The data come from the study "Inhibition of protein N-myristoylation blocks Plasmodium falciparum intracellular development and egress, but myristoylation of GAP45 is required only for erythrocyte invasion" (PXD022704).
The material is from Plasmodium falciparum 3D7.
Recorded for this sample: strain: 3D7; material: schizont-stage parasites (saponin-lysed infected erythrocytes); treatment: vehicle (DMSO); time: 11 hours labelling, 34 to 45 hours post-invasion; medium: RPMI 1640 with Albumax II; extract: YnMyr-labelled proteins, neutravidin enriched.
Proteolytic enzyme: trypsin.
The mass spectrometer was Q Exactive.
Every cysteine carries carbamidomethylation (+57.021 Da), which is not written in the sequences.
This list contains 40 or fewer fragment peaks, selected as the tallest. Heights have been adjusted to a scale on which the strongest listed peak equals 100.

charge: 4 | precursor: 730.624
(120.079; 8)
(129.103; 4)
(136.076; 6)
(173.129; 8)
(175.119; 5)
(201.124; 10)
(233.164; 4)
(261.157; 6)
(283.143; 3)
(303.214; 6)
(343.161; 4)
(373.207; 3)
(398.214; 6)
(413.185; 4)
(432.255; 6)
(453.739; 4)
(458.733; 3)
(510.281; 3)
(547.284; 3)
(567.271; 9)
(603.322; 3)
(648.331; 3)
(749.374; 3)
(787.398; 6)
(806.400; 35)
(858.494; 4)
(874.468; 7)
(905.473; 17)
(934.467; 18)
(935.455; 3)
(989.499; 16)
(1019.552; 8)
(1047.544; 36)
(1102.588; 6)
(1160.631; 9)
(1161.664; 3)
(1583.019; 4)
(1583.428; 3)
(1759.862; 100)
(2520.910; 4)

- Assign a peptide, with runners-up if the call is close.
  TSDDRVLFLLPWENNTLVGTTDEKR
Estimated confidence: 0.99
Runners-up: none in contention

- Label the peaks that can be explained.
  m/z 120.079: immonium F
m/z 175.119: y1
m/z 303.214: y2
m/z 413.185: int. PWE
m/z 432.255: y3
m/z 458.733: b8-H2O(2+)
m/z 547.284: y4
m/z 648.331: y5
m/z 749.374: y6
m/z 787.398: b7
m/z 806.400: y7
m/z 905.473: y8
m/z 934.467: b8
m/z 1019.552: a9
m/z 1047.544: b9
m/z 1102.588: y10-NH3
m/z 1160.631: b10
m/z 1759.862: y15

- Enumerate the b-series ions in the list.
  b7, b8, b9 and b10.

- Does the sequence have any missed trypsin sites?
  Yes, 2: after R5 and K24.

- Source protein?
  Glycerol-3-phosphate dehydrogenase (PF3D7_0306400, O97245), residues 330 to 354.